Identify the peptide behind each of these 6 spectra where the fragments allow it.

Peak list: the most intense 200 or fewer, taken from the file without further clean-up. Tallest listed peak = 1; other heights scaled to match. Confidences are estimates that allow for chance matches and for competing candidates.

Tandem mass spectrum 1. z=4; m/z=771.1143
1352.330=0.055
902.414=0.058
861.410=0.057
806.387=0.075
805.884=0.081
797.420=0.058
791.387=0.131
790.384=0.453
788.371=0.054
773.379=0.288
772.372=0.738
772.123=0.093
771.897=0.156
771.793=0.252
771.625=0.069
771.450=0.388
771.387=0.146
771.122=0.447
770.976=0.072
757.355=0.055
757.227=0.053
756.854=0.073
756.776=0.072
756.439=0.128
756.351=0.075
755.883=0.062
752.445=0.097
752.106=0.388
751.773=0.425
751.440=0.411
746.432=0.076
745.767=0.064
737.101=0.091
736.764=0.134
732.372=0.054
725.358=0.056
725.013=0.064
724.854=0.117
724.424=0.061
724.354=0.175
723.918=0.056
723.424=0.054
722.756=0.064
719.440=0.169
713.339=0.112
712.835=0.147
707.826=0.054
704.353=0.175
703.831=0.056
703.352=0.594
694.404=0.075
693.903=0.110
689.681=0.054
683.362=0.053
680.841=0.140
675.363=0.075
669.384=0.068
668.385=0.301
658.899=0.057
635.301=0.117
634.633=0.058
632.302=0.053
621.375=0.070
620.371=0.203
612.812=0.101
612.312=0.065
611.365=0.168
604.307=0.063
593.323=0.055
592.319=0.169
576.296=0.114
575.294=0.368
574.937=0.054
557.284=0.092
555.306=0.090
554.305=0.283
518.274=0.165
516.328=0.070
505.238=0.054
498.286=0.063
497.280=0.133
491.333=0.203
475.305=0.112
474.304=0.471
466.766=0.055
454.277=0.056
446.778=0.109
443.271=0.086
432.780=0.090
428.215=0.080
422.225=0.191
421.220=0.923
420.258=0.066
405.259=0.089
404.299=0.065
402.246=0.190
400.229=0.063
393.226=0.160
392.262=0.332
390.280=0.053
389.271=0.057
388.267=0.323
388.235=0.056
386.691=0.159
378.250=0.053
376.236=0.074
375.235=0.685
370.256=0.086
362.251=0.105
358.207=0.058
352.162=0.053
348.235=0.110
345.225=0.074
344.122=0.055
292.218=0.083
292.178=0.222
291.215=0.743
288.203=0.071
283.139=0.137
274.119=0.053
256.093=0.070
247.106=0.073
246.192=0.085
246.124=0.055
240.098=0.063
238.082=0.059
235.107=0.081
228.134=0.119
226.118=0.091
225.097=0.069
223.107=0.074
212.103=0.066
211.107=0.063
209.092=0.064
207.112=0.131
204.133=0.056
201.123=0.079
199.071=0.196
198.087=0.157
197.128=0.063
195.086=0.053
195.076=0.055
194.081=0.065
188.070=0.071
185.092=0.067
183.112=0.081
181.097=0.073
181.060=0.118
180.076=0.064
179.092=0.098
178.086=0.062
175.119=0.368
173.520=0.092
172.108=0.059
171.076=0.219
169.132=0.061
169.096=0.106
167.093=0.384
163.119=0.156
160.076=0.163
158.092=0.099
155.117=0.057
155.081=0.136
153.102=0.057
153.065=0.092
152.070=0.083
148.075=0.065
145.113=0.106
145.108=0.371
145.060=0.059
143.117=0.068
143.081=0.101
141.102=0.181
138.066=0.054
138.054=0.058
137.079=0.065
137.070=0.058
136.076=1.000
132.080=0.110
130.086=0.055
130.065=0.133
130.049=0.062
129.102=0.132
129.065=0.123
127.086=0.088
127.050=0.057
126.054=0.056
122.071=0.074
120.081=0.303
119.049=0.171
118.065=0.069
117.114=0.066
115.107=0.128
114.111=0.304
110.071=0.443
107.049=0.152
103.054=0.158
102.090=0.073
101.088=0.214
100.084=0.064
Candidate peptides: {"[+144.1021]-FEPGQSYAGVVQYSHSQM[+15.9949]QEH[+57.0215]VSLR": "low, 40%", "[+144.1021]-FEPGQSYAGVVQYSH[+57.0215]SQM[+15.9949]QEHVSLR": "very low, 20%", "[+144.1021]-FEPGQSYAGVVQYSHSQM[+15.9949]QE[+57.0215]HVSLR": "very low, 10%"}
Identified fragments, assuming the first: 175.119 y1 +R, 288.203 y2 +L, 375.235 y3 +S, 474.304 y4 +V, 668.385 y5 +H[+57.0215], 797.420 y6 +E, 712.835 y11++, 756.351 y12++ +S, 634.633 y15+++ +VQY, 292.178 b1 +[+144.1021]-F, 421.220 b2 +E, 518.274 b3 +P, 575.294 b4 +G, 703.352 b5 +Q, 790.384 b6 +S, 158.092 y1-NH3, 358.207 y3-NH3, 635.301 y10-H2O++, 680.841 y11-CH4SO++, 703.831 y11-H2O++, 724.354 y12-CH4SO++, 557.284 b4-H2O, 393.226 a2, 675.363 a5, 771.122 prec++++, 228.134 int AGV, 283.139 int PGQ, 110.071 immonium H, 120.081 immonium F, 136.076 immonium Y, 145.108 cleaved tag, 114.111 tag reporter, 115.107 tag reporter, 117.114 tag reporter, 137.079 immonium Y isotope, 376.236 y3 isotope, 422.225 b2 isotope, 475.305 y4 isotope, 576.296 b4 isotope, 669.384 y5 isotope, 704.353 b5 isotope, 713.339 y11++ isotope, 724.854 y12-CH4SO++ isotope, 725.358 y12-CH4SO++ 2nd isotope, 756.854 y12++ isotope, 757.355 y12++ 2nd isotope, 791.387 b6 isotope

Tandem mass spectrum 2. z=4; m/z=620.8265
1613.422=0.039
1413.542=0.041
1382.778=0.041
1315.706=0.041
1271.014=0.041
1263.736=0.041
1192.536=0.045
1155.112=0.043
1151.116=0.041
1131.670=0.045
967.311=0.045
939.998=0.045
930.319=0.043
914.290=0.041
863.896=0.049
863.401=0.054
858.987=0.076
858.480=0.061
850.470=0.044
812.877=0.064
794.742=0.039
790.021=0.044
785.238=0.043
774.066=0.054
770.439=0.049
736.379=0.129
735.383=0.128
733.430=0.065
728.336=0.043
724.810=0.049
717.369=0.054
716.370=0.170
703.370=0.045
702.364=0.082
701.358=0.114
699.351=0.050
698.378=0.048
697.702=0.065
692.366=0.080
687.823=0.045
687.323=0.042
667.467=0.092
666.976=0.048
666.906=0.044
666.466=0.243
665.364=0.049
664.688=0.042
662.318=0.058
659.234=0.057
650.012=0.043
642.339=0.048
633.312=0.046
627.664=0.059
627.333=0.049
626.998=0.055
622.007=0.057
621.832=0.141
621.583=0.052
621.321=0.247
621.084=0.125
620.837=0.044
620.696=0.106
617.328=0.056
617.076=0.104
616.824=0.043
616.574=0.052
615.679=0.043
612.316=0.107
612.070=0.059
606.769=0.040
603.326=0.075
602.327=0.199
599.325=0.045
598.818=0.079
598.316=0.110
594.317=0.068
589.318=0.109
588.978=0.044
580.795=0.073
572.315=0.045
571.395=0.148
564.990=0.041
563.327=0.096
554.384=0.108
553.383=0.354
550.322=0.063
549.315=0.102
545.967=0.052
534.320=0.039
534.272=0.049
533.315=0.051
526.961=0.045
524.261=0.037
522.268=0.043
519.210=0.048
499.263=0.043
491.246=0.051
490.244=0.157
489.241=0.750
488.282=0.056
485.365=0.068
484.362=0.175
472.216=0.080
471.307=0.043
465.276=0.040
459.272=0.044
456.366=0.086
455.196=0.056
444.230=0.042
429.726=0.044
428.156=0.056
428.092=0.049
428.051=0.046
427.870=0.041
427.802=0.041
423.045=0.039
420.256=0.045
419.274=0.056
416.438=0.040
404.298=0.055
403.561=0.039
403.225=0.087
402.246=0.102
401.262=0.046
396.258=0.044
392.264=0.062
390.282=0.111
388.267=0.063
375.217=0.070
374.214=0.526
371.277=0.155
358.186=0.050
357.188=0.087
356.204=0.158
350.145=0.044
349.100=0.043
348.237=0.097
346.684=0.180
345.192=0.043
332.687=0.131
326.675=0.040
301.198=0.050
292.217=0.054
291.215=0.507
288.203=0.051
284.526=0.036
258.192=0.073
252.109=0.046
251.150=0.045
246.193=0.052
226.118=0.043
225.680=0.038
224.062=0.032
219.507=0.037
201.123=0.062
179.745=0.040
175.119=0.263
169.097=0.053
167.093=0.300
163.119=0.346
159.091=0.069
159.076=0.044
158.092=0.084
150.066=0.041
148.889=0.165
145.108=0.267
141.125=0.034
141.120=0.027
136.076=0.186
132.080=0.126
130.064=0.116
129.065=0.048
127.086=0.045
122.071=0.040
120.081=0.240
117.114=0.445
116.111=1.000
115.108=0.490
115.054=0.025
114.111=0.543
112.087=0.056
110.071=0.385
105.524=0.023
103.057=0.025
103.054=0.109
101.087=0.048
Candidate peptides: {"[+144.1021]-ILISLATGH[+57.0215]REEGGENLDQAR": "very low, 35%", "[+144.1021]-ILISLATGHREEGGE[+57.0215]NLDQAR": "very low, 15%", "[+144.1021]-ILISLATGHREE[+57.0215]GGENLDQAR": "very low, 10%", "[+144.1021]-ILISLATGHRE[+57.0215]EGGENLDQAR": "very low, 10%"}
Identified fragments, assuming the first: 175.119 y1 +R, 374.214 y3 +QA, 489.241 y4 +D, 602.327 y5 +L, 716.370 y6 +N, 687.323 y12++, 812.877 y14++ +GH[+57.0215], 863.401 y15++ +T, 258.192 b1 +[+144.1021]-I, 371.277 b2 +L, 484.362 b3 +I, 571.395 b4 +S, 526.961 b13+++, 545.967 b14+++ +G, 588.978 b15+++ +E, 939.998 b16++ +N, 626.998 b16+++, 664.688 b17+++ +L, 158.092 y1-NH3, 356.204 y3-H2O, 357.188 y3-NH3, 472.216 y4-NH3, 553.383 b4-H2O, 666.466 b5-H2O, 456.366 a3, 616.574 prec-NH3++++, 110.071 immonium H, 112.087 immonium R-NH3, 145.108 cleaved tag, 114.111 tag reporter, 115.108 tag reporter, 116.111 tag reporter, 117.114 tag reporter, 375.217 y3 isotope, 485.365 b3 isotope, 490.244 y4 isotope, 491.246 y4 2nd isotope, 554.384 b4-H2O isotope, 603.326 y5 isotope, 616.824 prec-NH3++++ isotope, 617.076 prec-NH3++++ 2nd isotope, 617.328 prec-NH3++++ 3rd isotope, 627.333 b16+++ isotope, 627.664 b16+++ 2nd isotope, 667.467 b5-H2O isotope, 687.823 y12++ isotope, 717.369 y6 isotope, 863.896 y15++ isotope

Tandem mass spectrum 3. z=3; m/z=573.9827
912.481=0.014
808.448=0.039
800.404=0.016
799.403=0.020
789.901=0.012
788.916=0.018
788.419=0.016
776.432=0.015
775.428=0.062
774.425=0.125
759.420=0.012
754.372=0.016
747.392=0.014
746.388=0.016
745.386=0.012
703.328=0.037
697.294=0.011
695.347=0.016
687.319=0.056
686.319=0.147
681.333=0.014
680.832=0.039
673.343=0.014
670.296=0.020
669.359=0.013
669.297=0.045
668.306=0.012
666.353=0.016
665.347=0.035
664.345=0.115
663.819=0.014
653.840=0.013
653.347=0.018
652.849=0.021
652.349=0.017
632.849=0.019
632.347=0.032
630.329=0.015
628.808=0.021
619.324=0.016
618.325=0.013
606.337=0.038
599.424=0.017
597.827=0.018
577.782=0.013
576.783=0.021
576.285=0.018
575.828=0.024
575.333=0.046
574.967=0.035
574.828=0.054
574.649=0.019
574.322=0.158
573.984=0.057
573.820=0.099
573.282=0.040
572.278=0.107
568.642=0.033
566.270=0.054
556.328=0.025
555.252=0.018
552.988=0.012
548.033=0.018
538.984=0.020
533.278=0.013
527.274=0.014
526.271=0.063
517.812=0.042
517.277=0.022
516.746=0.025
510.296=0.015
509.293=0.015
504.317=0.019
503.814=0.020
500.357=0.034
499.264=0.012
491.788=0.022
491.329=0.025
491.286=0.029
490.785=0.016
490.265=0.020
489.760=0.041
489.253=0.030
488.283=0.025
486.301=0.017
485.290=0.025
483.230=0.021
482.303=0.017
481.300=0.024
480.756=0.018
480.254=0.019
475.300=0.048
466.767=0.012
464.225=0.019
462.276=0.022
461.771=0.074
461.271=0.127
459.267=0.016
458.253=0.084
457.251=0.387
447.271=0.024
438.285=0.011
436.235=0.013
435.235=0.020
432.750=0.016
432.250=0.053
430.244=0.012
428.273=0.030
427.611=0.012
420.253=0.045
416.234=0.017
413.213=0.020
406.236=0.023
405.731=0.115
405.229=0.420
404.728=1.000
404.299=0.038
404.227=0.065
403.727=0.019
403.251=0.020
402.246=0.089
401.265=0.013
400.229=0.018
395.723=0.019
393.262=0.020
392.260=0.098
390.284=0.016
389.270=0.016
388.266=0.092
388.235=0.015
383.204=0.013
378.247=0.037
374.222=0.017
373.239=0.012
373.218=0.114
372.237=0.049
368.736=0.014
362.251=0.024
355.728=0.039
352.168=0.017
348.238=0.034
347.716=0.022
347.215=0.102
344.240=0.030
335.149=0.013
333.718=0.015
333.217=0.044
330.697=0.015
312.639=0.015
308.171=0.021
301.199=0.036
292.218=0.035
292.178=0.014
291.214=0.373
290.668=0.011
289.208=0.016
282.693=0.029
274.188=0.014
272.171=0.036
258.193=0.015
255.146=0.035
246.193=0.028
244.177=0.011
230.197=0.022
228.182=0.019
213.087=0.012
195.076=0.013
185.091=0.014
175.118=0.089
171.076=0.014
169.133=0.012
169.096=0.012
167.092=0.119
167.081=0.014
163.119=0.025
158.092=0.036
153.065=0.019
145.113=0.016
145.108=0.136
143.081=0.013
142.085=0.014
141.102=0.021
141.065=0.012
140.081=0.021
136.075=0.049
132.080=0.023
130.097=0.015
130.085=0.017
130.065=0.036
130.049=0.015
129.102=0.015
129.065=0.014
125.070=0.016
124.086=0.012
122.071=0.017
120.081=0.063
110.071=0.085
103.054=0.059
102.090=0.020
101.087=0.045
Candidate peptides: {"[+144.1021]-FK[+144.1021]EDLLNN[+0.9840]GQPR": "very high, 99%"}
PTMs: an iTRAQ 4-plex tag on the N-terminus, an iTRAQ 4-plex tag on K2 and deamidation on N8; Chemical formula: C70[13C]6H122N20[15N]2O23; Calculated mass: 1718.9195 Da; Backbone bonds with an ion: 11 of 11; Stretches of unproven order: none
Identified fragments: 175.118 y1 +R, 272.171 y2 +P, 400.229 y3 +Q, 457.251 y4 +G, 572.278 y5 +N[+0.9840], 686.319 y6 +N, 799.403 y7 +L, 912.481 y8 +L, 292.178 b1 +[+144.1021]-F, 282.693 b2++ +K[+144.1021], 347.215 b3++ +E, 808.448 b4 +D, 404.728 b4++, 461.271 b5++ +L, 517.812 b6++ +L, 632.347 b8++ +NN[+0.9840], 158.092 y1-NH3, 255.146 y2-NH3, 383.204 y3-NH3, 555.252 y5-NH3, 669.297 y6-NH3, 335.149 y6-NH3++, 395.723 b4-H2O++, 509.293 b6-NH3++, 652.349 b9-NH3++, 573.984 prec+++, 402.246 int K[+144.1021]E, 499.264 int K[+144.1021]ED-H2O, 517.277 int K[+144.1021]ED, 120.081 immonium F, 145.108 cleaved tag, 347.716 b3++ isotope, 403.251 int K[+144.1021]E isotope, 405.229 b4++ isotope, 405.731 b4++ 2nd isotope, 406.236 b4++ 3rd isotope, 458.253 y4 isotope, 461.771 b5++ isotope, 462.276 b5++ 2nd isotope, 573.282 y5 isotope, 632.849 b8++ isotope, 652.849 b9-NH3++ isotope, 653.347 b9-NH3++ 2nd isotope, 670.296 y6-NH3 isotope, 687.319 y6 isotope, 800.404 y7 isotope

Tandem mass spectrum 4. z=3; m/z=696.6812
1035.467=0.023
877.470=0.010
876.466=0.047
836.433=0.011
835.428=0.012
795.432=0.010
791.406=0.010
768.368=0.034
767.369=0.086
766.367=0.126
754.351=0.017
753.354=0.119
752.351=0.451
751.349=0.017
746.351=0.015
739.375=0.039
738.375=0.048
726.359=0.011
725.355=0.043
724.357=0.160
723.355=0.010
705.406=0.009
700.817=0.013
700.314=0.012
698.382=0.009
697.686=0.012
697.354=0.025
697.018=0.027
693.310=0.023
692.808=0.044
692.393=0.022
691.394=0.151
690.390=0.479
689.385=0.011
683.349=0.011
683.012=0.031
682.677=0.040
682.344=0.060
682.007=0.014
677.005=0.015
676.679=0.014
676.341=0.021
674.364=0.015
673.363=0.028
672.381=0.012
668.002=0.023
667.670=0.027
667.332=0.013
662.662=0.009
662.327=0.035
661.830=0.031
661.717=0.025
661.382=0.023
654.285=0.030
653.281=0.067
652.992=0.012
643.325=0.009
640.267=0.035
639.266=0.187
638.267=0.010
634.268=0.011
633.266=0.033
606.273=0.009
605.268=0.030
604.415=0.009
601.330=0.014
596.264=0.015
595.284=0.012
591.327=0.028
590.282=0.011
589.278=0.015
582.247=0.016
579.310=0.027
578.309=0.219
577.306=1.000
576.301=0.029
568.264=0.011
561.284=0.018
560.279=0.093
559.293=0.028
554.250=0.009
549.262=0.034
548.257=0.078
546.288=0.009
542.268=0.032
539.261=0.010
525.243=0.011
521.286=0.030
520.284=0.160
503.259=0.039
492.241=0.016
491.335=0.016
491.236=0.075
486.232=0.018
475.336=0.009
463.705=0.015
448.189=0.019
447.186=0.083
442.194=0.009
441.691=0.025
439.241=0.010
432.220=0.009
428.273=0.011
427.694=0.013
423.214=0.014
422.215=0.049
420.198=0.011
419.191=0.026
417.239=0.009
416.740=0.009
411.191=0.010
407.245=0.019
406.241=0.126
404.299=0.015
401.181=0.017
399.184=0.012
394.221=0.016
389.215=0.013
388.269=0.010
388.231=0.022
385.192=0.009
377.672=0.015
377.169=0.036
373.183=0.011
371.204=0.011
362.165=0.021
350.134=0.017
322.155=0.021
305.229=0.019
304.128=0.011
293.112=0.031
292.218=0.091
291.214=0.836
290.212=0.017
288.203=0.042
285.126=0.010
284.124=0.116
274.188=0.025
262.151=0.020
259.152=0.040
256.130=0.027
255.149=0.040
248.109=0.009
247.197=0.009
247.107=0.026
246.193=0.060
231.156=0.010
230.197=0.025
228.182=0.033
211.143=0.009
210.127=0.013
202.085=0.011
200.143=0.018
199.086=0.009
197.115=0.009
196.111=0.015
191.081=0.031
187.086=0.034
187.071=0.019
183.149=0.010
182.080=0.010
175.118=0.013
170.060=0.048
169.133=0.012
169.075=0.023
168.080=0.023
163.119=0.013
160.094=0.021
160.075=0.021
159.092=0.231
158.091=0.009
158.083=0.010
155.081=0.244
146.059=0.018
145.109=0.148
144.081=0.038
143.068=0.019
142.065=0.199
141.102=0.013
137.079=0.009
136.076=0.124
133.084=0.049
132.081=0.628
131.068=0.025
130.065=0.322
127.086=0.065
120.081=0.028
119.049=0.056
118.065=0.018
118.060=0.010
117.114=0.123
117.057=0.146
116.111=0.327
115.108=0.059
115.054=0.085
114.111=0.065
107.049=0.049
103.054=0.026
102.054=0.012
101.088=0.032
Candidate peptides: {"[+144.1021]-NYC[+71.0371]GLPGEYWLGNDK[+144.1021]": "high, 90%"}
PTMs: an iTRAQ 4-plex tag on the N-terminus, propionamide on C3 and an iTRAQ 4-plex tag on K15; Chemical formula: C89[13C]6H138N22[15N]2O27S; Calculated mass: 2087.0026 Da; Backbone bonds with an ion: 11 of 14; Stretches of unproven order: P6-Y9
Identified fragments: 291.214 y1 +K[+144.1021], 406.241 y2 +D, 520.284 y3 +N, 577.306 y4 +G, 690.390 y5 +L, 876.466 y6 +W, 661.830 y10++, 259.152 b1 +[+144.1021]-N, 422.215 b2 +Y, 596.264 b3 +C[+71.0371], 653.281 b4 +G, 766.367 b5 +L, 274.188 y1-NH3, 388.231 y2-H2O, 389.215 y2-NH3, 503.259 y3-NH3, 559.293 y4-H2O, 560.279 y4-NH3, 672.381 y5-H2O, 673.363 y5-NH3, 231.156 a1, 394.221 a2, 568.264 a3, 738.375 a5, 127.086 int PG-CO, 155.081 int PG, 183.149 int LP-CO, 187.071 int GE, 211.143 int LP, 284.124 int PGE, 293.112 int EY, 350.134 int GEY, 447.186 int PGEY, 633.266 int PGEYW, 746.351 int PGEYWL, 102.054 immonium E, 136.076 immonium Y, 159.092 immonium W, 145.109 cleaved tag, 114.111 tag reporter, 115.108 tag reporter, 116.111 tag reporter, 117.114 tag reporter, 137.079 immonium Y isotope, 160.094 immonium W isotope, 285.126 int PGE isotope, 292.218 y1 isotope, 407.245 y2 isotope, 423.214 b2 isotope, 448.189 int PGEY isotope, 521.286 y3 isotope, 561.284 y4-NH3 isotope, 578.309 y4 isotope, 579.310 y4 2nd isotope, 634.268 int PGEYW isotope, 654.285 b4 isotope, 662.327 y10++ isotope, 674.364 y5-NH3 isotope, 691.394 y5 isotope, 692.393 y5 2nd isotope, 739.375 a5 isotope, 767.369 b5 isotope, 768.368 b5 2nd isotope, 877.470 y6 isotope

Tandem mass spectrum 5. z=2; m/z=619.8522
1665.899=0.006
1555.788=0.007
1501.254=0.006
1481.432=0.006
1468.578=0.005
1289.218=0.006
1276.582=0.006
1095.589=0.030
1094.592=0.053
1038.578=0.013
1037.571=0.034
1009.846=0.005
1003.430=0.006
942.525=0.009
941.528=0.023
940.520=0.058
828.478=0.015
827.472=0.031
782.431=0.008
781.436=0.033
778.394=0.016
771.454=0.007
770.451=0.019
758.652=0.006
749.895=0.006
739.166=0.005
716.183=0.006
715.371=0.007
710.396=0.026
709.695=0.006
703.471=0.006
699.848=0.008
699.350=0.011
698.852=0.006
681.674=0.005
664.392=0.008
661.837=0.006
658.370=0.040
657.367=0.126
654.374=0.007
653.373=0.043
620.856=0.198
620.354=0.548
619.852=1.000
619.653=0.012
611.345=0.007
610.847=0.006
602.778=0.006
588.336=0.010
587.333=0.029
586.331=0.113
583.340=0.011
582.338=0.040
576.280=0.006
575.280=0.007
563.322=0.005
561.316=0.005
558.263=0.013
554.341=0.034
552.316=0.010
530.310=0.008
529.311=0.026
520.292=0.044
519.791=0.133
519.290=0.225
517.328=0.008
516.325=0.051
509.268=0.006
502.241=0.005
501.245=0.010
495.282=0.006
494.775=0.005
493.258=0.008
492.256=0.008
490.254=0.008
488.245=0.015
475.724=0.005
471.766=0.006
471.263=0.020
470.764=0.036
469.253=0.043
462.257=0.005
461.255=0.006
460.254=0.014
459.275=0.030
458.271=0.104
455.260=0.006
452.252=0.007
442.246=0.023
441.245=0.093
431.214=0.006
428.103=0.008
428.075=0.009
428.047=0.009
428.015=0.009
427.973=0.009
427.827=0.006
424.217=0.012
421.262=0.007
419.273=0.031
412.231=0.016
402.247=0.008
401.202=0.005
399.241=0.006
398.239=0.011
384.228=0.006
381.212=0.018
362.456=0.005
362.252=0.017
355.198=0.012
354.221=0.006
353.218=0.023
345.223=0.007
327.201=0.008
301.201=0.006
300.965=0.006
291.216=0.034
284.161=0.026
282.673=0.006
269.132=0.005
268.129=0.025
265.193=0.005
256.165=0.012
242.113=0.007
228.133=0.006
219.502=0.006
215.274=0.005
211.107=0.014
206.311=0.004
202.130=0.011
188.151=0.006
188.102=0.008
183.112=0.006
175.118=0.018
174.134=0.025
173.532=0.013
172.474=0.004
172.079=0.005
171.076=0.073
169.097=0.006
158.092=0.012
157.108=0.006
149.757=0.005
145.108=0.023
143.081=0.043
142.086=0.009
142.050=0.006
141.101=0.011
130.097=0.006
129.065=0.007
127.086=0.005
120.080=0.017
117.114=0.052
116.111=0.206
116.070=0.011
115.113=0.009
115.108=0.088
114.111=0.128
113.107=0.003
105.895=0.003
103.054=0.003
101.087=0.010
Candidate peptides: {"[+144.1021]-GPP[+15.9949]GLAGAP[+15.9949]GLR": "moderate, 75%"}
Identified fragments: 175.118 y1 +R, 345.223 y3 +GL, 458.271 y4 +P[+15.9949], 529.311 y5 +A, 586.331 y6 +G, 657.367 y7 +A, 770.451 y8 +L, 827.472 y9 +G, 940.520 y10 +P[+15.9949], 470.764 y10++, 1037.571 y11 +P, 519.290 y11++, 202.130 b1 +[+144.1021]-G, 412.231 b3 +PP[+15.9949], 469.253 b4 +G, 582.338 b5 +L, 653.373 b6 +A, 710.396 b7 +G, 781.436 b8 +A, 157.108 y1-H2O, 158.092 y1-NH3, 441.245 y4-NH3, 174.134 a1, 554.341 a5, 610.847 prec-H2O++, 619.852 prec++, 129.065 int AG, 143.081 int P[+15.9949]G-CO, 171.076 int P[+15.9949]G, 183.112 int PP[+15.9949]-CO, 211.107 int PP[+15.9949], 242.113 int GAP[+15.9949], 268.129 int PP[+15.9949]G, 284.161 int P[+15.9949]GL, 355.198 int P[+15.9949]GLA, 381.212 int PP[+15.9949]GL, 452.252 int PP[+15.9949]GLA, 509.268 int PP[+15.9949]GLAG, 145.108 cleaved tag, 114.111 tag reporter, 115.108 tag reporter, 115.113 tag reporter, 116.111 tag reporter, 117.114 tag reporter, 172.079 int P[+15.9949]G isotope, 269.132 int PP[+15.9949]G isotope, 442.246 y4-NH3 isotope, 459.275 y4 isotope, 471.263 y10++ isotope, 471.766 y10++ 2nd isotope, 519.791 y11++ isotope, 520.292 y11++ 2nd isotope, 530.310 y5 isotope, 583.340 b5 isotope, 587.333 y6 isotope, 588.336 y6 2nd isotope, 611.345 prec-H2O++ isotope, 620.354 prec++ isotope, 620.856 prec++ 2nd isotope, 654.374 b6 isotope, 658.370 y7 isotope, 771.454 y8 isotope, 828.478 y9 isotope, 941.528 y10 isotope, 942.525 y10 2nd isotope, 1038.578 y11 isotope

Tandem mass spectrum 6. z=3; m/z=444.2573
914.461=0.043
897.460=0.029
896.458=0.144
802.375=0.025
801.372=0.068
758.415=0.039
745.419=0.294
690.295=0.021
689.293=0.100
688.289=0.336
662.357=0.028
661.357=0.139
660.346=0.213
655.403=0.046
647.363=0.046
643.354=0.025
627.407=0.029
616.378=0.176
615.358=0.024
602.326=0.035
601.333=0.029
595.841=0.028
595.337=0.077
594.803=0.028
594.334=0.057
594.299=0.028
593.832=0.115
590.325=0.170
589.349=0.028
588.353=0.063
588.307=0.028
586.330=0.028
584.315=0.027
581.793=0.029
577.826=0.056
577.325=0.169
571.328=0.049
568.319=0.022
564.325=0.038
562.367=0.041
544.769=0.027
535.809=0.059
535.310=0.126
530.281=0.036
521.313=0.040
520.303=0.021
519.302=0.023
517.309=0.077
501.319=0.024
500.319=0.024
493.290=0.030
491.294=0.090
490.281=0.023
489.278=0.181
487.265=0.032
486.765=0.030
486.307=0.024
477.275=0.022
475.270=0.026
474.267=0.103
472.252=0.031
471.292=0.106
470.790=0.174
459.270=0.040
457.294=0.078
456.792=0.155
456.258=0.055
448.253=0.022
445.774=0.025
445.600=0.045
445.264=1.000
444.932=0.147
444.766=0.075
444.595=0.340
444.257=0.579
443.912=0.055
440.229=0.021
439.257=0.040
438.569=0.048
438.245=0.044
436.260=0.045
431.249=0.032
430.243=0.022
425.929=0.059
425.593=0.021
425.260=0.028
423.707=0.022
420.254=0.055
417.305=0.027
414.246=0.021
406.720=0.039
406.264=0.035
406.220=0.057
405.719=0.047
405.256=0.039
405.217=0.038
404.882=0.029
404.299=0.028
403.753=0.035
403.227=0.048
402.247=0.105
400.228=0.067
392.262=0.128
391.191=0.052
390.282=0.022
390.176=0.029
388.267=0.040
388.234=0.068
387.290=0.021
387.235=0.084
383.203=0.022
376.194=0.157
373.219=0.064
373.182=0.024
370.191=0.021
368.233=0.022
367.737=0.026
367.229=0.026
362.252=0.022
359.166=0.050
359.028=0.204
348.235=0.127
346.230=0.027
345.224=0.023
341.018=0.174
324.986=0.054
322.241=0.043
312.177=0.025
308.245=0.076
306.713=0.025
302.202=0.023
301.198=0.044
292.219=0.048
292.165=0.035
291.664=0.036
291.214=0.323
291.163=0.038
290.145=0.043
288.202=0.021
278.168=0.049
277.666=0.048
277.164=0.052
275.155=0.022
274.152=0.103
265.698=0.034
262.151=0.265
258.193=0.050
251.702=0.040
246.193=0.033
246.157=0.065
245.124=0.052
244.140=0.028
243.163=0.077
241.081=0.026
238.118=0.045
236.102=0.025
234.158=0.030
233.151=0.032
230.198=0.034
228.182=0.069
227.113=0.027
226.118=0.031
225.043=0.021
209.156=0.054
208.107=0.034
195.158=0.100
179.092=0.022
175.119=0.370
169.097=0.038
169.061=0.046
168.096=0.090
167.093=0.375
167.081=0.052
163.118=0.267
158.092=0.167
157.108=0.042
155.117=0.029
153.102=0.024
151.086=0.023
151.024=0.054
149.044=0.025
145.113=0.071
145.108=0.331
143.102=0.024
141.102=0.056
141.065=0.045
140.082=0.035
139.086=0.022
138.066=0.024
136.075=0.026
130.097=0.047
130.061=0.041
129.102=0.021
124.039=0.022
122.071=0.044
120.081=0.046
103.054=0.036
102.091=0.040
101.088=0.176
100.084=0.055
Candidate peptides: {"[+144.1021]-K[+144.1021]LLE[-18.0106]GEESR": "low, 45%", "[+144.1021]-K[+144.1021]LLEGE[-18.0106]ESR": "low, 45%"}
Identified fragments, assuming the first: 175.119 y1 +R, 262.151 y2 +S, 391.191 y3 +E, 688.289 y6 +E[-18.0106]GE, 801.372 y7 +L, 914.461 y8 +L, 417.305 b1 +[+144.1021]-K[+144.1021], 209.156 b1++, 265.698 b2++ +L, 322.241 b3++ +L, 470.790 b6++ +E[-18.0106]GE, 535.310 b7++ +E, 157.108 y1-H2O, 158.092 y1-NH3, 244.140 y2-H2O, 245.124 y2-NH3, 373.182 y3-H2O, 444.257 prec+++, 145.108 cleaved tag, 444.595 prec+++ isotope, 444.932 prec+++ 2nd isotope, 471.292 b6++ isotope, 535.809 b7++ isotope, 689.293 y6 isotope, 690.295 y6 2nd isotope, 802.375 y7 isotope

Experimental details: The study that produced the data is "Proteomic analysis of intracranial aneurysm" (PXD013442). The origin of the sample is Homo sapiens. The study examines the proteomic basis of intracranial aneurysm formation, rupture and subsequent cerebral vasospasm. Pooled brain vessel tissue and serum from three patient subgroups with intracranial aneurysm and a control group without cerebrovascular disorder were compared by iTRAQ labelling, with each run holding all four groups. Conditions of this sample: material: brain vessel tissue; groups in itraq mix: control and three intracranial aneurysm subgroups (pooled). The protease used was trypsin. Acquisition details: instrument LTQ Orbitrap, fragmentation HCD.